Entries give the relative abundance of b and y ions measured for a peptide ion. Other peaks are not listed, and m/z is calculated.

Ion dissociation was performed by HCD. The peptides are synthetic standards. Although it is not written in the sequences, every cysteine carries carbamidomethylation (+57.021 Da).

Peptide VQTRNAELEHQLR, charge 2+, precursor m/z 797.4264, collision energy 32
1109.57 | 44 y9
1041.53 | 100 b9
995.53 | 23 y8
799.41 | 47 b7
795.45 | 19 y6
710.37 | 23 b12^2+
682.36 | 17 y5
653.83 | 61 b11^2+
553.32 | 98 y4
228.13 | 19 b2
175.12 | 86 y1

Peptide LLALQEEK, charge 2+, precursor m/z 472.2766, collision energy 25
830.46 | 16 y7
797.44 | 1 b7
717.38 | 100 y6
668.40 | 1 b6
646.34 | 13 y5
539.36 | 1 b5
533.26 | 6 y4
415.73 | 3 y7^2+
411.30 | 1 b4
405.20 | 2 y3
359.19 | 1 y6^2+
323.67 | 1 y5^2+
298.21 | 7 b3
276.16 | 2 y2
227.18 | 32 b2
147.11 | 1 y1

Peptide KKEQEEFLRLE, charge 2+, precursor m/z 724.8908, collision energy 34
1320.68 | 21 y10
1192.58 | 100 y9
1063.54 | 52 y8
1032.54 | 4 b8
935.48 | 39 y7
919.45 | 3 b7
806.44 | 38 y6
772.38 | 6 b6
677.40 | 33 y5
660.84 | 63 y10^2+
651.36 | 7 b10^2+
643.34 | 9 b5
594.82 | 23 b9^2+
530.33 | 16 y4
516.77 | 1 b8^2+
514.30 | 4 b4
460.23 | 1 b7^2+
417.25 | 23 y3
386.24 | 15 b3
339.20 | 2 y5^2+
261.14 | 6 y2
257.20 | 32 b2
148.06 | 6 y1

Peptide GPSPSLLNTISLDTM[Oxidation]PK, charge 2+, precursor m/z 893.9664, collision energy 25
1632.85 | 3 y15
1545.82 | 4 y14
1543.77 | 2 b15
1448.77 | 3 y13
1396.73 | 1 b14
1361.73 | 3 y12
1295.68 | 5 b13
1248.65 | 16 y11
1180.66 | 1 b12
1135.57 | 25 y10
1067.57 | 1 b11
1021.52 | 11 y9
980.54 | 5 b10
920.48 | 12 y8
867.46 | 3 b9
865.46 | 2 y16^2+
816.93 | 8 y15^2+
807.39 | 27 y7
773.41 | 100 y14^2+
766.41 | 4 b8
724.89 | 1 y13^2+
720.36 | 5 y6
681.37 | 1 y12^2+
652.37 | 18 b7
607.28 | 9 y5
539.28 | 14 b6
492.25 | 18 y4
426.20 | 4 b5
391.20 | 4 y3
339.17 | 2 b4
244.17 | 19 y2
242.11 | 7 b3
155.08 | 5 b2
147.11 | 1 y1

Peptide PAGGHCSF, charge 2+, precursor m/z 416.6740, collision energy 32
735.29 | 100 y7
664.25 | 48 y6
607.23 | 10 y5
580.23 | 7 b6
550.21 | 29 y4
420.20 | 99 b5
413.15 | 40 y3
334.13 | 10 b7^2+
290.62 | 50 b6^2+
283.14 | 9 b4
253.12 | 40 y2
210.60 | 36 b5^2+
169.10 | 51 b2
166.09 | 65 y1

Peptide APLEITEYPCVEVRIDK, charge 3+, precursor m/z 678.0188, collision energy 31
1278.65 | 6 y10
1115.59 | 82 y9
1018.53 | 20 y8
943.47 | 17 b16^2+
932.48 | 43 y15^2+
917.46 | 19 b8
875.94 | 36 y14^2+
858.50 | 31 y7
829.42 | 8 b14^2+
811.42 | 39 y13^2+
759.44 | 29 y6
754.87 | 42 y12^2+
704.35 | 6 y11^2+
639.83 | 37 y10^2+
630.39 | 6 y5
625.36 | 5 b6
558.30 | 100 y9^2+
531.32 | 6 y4
524.31 | 5 b5
411.22 | 30 b4
282.18 | 18 b3
262.14 | 4 y2
169.10 | 42 b2
147.11 | 29 y1